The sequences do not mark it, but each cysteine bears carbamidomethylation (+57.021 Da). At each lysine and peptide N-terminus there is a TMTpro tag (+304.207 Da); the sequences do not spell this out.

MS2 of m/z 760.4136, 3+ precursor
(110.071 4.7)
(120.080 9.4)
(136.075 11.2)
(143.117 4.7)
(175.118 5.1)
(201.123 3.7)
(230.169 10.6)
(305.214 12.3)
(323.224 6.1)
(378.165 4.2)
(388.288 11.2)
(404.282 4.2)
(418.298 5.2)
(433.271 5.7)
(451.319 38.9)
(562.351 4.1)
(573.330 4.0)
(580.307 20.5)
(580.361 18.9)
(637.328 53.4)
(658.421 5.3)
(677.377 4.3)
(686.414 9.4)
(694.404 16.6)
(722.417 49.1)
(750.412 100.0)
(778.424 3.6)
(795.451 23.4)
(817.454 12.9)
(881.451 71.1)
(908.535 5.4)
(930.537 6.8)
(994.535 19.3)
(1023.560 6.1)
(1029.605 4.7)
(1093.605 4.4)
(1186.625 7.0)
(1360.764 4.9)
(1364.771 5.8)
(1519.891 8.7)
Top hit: GAM[Oxidation]GIMLVYDITNEK
Posterior probability: 99%
Other possibilities: none
Modifications: oxidation on M3
Formula: C88[13C]14H169N19[15N]4O30S2
Bond coverage: 13 of 14
Residues the ladder does not order: G1-A2
Identified fragments: y1 451.319 | y2 580.361 | y3 694.404 | y4 795.451 | y5 908.535 | y6 1023.560 | y7 1186.625 | b2 433.271 | b3 580.307 | b4 637.328 | b5 750.412 | b6 881.451 | b7 994.535 | b8 1093.605 | y2-18 562.351 | y3-17 677.377 | y4-17 778.424 | b4-64 573.330 | b5-64 686.414 | b6-64 817.454 | b7-64 930.537 | b8-64 1029.605 | a5 722.417 | VYD internal 378.165 | immonium Y 136.075 | tag ion 305.214

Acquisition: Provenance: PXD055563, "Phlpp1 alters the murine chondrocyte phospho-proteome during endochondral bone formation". Organism of origin: Mus musculus. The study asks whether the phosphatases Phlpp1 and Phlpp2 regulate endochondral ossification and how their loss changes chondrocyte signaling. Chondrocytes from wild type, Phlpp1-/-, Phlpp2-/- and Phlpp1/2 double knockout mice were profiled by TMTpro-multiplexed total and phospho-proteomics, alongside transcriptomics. Sample conditions: material: chondrocytes; extract: total protein (unenriched); fraction: 09. The sample was digested using trypsin. Instrument = Orbitrap Fusion Lumos.